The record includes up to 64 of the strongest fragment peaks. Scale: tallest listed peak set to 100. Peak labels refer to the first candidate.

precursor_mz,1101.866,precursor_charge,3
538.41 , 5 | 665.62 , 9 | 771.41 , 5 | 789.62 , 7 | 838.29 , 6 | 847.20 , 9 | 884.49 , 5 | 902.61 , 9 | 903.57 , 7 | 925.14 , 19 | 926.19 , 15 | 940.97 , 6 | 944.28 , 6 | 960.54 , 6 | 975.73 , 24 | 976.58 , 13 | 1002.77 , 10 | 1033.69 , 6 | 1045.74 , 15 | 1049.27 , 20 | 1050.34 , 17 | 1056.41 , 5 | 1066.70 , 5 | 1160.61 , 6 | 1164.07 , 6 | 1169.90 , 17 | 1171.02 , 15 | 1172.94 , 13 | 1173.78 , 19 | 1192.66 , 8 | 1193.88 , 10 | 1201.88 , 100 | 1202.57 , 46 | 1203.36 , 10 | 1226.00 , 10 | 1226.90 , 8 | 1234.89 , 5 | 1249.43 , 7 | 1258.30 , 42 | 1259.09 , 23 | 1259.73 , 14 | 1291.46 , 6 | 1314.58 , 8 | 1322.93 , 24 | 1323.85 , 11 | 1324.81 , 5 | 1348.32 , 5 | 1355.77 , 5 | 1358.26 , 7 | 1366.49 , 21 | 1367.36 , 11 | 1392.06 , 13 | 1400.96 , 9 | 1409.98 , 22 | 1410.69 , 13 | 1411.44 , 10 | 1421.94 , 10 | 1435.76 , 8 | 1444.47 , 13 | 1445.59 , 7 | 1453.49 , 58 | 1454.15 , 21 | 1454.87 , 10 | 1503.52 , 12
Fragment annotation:
y4: 538.41
y11++: 665.62
y14++ +DTM(ox): 847.20
y16++ +GV: 925.14
y17++ +T: 975.73
y18++ +F: 1049.27
y20++ +M(ox)T: 1172.94
y21++ +G: 1201.88
y22++ +L: 1258.30
y23++ +E: 1322.93
y24++ +S: 1366.49
y25++ +S: 1409.98
y26++ +S: 1453.49
b9: 902.61
y20-H2O++: 1164.07
y21-H2O++: 1192.66
b8-H2O: 771.41
b9-H2O: 884.49
Ranked matches:
1) GIEVSSSELGM(ox)TFTGVDTM(ox)ASYEEVLHLLR (confidence 90%)
Elemental formula: C142H227N35O51S2
Bonds covered: 13 of 29
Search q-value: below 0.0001
Source protein: Calsyntenin-1 (CLSTN1, O94985)
Residues: 747-776
Taxon: Homo sapiens
Precursor neutral mass: 3302.576 Da

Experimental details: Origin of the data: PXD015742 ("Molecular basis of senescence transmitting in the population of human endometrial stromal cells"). The sample material stems from Homo sapiens. Sample conditions: strain: endometrial stromal cells from menstrual blood; material: conditioned medium (secretome); treatment: untreated (young control); medium: serum-free DMEM/F12, 16 h conditioning. Enzymatic digestion was performed using trypsin. Tandem mass spectra were obtained on LTQ Orbitrap Velos. Fragment m/z values are accurate only to about 0.5.